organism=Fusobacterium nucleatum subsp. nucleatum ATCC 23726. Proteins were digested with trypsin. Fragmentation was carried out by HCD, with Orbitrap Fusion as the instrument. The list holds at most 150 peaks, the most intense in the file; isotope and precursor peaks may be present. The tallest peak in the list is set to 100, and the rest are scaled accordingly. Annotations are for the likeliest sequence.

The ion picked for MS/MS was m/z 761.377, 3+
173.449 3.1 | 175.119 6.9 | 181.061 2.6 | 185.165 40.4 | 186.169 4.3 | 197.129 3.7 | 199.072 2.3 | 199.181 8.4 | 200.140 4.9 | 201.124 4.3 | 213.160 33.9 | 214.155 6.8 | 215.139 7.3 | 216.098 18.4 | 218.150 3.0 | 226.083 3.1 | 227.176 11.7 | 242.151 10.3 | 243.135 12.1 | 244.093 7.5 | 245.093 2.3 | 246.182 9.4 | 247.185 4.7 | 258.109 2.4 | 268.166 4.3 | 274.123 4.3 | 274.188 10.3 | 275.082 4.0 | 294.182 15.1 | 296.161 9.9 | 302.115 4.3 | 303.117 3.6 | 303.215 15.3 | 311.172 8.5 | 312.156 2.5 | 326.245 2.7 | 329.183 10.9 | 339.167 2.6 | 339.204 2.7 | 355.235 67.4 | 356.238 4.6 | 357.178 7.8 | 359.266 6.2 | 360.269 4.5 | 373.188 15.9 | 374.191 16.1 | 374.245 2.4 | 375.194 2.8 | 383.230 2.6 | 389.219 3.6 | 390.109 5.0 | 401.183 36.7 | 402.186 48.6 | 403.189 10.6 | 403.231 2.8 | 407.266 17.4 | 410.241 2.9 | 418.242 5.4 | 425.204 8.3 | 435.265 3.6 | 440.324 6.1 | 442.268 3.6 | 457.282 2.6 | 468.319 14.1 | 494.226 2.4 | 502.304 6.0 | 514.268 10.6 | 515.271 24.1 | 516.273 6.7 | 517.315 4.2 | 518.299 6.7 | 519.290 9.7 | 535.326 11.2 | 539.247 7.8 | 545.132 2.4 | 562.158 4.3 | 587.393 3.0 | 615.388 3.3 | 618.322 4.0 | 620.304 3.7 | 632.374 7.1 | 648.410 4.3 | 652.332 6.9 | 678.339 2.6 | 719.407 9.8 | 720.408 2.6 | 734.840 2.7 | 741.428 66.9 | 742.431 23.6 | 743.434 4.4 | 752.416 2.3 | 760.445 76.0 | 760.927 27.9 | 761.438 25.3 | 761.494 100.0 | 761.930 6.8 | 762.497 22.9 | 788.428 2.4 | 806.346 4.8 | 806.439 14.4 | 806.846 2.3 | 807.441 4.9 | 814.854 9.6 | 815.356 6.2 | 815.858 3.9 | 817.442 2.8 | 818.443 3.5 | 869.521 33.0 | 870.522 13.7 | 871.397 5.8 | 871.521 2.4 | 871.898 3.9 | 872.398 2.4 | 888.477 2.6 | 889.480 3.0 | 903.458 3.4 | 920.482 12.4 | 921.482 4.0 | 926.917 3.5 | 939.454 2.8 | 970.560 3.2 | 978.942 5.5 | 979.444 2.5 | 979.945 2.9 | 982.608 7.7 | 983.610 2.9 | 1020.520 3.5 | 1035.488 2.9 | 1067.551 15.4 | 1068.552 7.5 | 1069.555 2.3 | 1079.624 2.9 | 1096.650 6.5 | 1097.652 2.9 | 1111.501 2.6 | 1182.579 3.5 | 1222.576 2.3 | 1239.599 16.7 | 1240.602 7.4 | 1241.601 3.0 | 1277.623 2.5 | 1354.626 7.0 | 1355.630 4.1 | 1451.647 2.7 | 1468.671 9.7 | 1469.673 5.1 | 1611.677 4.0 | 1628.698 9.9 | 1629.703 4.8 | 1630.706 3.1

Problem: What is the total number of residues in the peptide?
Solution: 20 amino acid residues.

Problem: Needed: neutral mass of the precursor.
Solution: That works out to 2281.109 Da: (m/z − 1.00728) × 3.

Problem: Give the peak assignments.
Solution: 303.22 = y2+ +RK, 418.24 = y3+ +D, 519.29 = y4+ +T, 632.37 = y5+ +L, 719.41 = y6+ +S, 806.44 = y7+ +S, 920.48 = y8+ +N, 1067.55 = y9+ +F, 1182.58 = y10+ +D, 1239.60 = y11+ +G, 620.30 = y11++, 1354.63 = y12+ +D, 1468.67 = y13+ +N, 734.84 = y13++, 1628.70 = y14+ +C(cam), 814.85 = y14++, 871.40 = y15++ +I, 978.94 = y17++ +SQ, 1035.49 = y18++ +L, 213.16 = b2+ +VL, 326.25 = b3+ +L, 788.43 = y7-H2O+, 903.46 = y8-NH3+, 1222.58 = y11-NH3+, 1451.65 = y13-NH3+, 1611.68 = y14-NH3+, 806.35 = y14-NH3++, 926.92 = y16-NH3++, 185.17 = a2+, 311.17 = internal LSQ-H2O, 329.18 = internal LSQ, 390.11 = internal C(cam)ND, 442.27 = internal LLSQ, 186.17 = a2+ isotope, 720.41 = y6+ isotope, 806.85 = y14-NH3++ isotope, 807.44 = y7+ isotope, 815.36 = y14++ isotope, 815.86 = y14++ 2nd isotope, 871.90 = y15++ isotope, 872.40 = y15++ 2nd isotope, 921.48 = y8+ isotope, 979.44 = y17++ isotope, 979.95 = y17++ 2nd isotope, 1068.55 = y9+ isotope, 1069.56 = y9+ 2nd isotope, 1240.60 = y11+ isotope, 1241.60 = y11+ 2nd isotope, 1355.63 = y12+ isotope, 1469.67 = y13+ isotope, 1629.70 = y14+ isotope, 1630.71 = y14+ 2nd isotope

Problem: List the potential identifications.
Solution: VLLSQIC(cam)NDGDFNSSLTDRK (confidence 0.99)

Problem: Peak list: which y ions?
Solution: y2, y3, y4, y5, y6, y7, y8, y9, y10, y11, y12, y13, y14, y15, y17 and y18.